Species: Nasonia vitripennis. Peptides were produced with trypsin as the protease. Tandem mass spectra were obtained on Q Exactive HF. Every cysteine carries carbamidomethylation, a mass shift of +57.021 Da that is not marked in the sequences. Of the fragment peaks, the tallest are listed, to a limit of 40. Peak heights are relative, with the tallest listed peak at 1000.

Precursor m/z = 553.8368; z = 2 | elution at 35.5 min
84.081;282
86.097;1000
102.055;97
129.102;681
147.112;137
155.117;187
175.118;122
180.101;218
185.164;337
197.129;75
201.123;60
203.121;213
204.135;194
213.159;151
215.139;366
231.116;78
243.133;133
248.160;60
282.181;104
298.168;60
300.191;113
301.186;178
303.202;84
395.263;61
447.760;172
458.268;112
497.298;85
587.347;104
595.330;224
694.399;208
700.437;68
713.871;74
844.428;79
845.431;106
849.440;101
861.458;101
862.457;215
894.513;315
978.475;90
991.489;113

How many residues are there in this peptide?
It contains 10 residues.

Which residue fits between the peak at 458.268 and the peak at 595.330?
The interval measures 137.062 and matches histidine (H), residue mass 137.059.

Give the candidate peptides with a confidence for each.
LVSIVHSPVR
Confidence: 0.99

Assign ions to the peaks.
86.10 (Imm-L/I), 175.12 (y1), 185.16 (a2), 197.13 (int. PV), 201.12 (int. SI), 213.16 (b2), 282.18 (b3-18), 298.17 (y5^2), 300.19 (b3), 395.26 (b4-18), 447.76 (y8^2), 458.27 (y4), 497.30 (y9^2), 595.33 (y5), 694.40 (y6), 894.51 (y8)

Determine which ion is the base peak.
The peak at m/z 86.097 is Imm-L/I: the immonium ion of leucine or isoleucine.